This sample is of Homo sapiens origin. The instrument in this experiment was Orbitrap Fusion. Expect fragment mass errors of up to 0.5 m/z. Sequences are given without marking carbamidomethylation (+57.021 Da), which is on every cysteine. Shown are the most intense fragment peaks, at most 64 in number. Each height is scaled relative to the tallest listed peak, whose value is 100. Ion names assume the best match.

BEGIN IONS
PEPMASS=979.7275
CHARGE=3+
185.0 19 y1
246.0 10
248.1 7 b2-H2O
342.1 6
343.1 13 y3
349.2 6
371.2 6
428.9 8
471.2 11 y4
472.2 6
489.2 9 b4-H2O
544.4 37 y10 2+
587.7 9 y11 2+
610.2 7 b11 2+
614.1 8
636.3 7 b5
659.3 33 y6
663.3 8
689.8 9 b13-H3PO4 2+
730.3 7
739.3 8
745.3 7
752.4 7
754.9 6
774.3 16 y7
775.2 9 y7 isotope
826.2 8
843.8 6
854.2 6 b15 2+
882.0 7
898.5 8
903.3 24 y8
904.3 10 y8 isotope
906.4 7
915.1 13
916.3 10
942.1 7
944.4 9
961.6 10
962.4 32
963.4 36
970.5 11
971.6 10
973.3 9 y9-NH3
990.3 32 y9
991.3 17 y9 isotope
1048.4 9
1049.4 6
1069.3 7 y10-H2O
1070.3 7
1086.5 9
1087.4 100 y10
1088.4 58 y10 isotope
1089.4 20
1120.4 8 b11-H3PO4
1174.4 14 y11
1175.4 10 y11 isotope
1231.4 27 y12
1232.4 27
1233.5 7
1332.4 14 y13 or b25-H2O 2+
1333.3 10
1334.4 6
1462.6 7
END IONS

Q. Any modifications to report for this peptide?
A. Yes, it is modified: a heavy SILAC label on K2, phosphorylation on S10 and a heavy SILAC label on R27.

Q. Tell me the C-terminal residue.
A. Arginine, written R.

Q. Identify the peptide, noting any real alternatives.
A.
1) EK(+8.01)LQEEGGGS(+79.97)DEEETGSPSEDGMQSAR(+10.01) - 98%

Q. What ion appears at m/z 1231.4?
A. Ion y12 is the peak at m/z 1231.4: the last 12 residues (GSPSEDGMQSAR), charge 1+.

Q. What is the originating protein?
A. Periodic tryptophan protein 1 homolog (PWP1, Q13610), residues 41 to 67.